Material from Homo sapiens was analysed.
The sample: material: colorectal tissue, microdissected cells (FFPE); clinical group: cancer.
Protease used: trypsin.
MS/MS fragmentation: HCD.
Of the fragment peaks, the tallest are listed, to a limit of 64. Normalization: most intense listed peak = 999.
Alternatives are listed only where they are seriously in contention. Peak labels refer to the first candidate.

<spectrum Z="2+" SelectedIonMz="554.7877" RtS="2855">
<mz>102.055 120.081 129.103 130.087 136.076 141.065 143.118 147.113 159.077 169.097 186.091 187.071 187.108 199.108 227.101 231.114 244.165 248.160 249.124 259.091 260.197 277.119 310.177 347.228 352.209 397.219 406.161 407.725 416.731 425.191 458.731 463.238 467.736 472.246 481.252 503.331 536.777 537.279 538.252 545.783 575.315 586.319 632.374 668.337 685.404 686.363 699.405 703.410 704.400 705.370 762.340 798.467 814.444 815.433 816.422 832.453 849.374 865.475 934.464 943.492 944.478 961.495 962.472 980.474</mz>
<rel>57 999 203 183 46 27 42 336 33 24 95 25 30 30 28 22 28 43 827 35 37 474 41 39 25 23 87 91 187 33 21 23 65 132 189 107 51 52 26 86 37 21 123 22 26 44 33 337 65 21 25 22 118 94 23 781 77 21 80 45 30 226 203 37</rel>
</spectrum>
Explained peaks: 147.11 [y1]; 260.20 [y2]; 347.23 [y3]; 503.33 [y4]; 632.37 [y5]; 703.41 [y6]; 352.21 [y6++]; 832.45 [y7]; 416.73 [y7++]; 961.50 [y8]; 481.25 [y8++]; 277.12 [b2]; 406.16 [b3]; 762.34 [b6]; 849.37 [b7]; 425.19 [b7++]; 129.10 [y1-H2O]; 130.09 [y1-NH3]; 685.40 [y6-H2O]; 814.44 [y7-H2O]; 815.43 [y7-NH3]; 407.73 [y7-H2O++]; 943.49 [y8-H2O]; 944.48 [y8-NH3]; 472.25 [y8-H2O++]; 249.12 [a2]; 545.78 [p-H2O++]; 259.09 [internal-EE]; 102.06 [imm E]; 120.08 [imm F]
Match: FEEAERSLK
Certainty: 99%
Close rivals: -
Mods: none
From protein: Glucosidase 2 subunit beta (PRKCSH, P14314)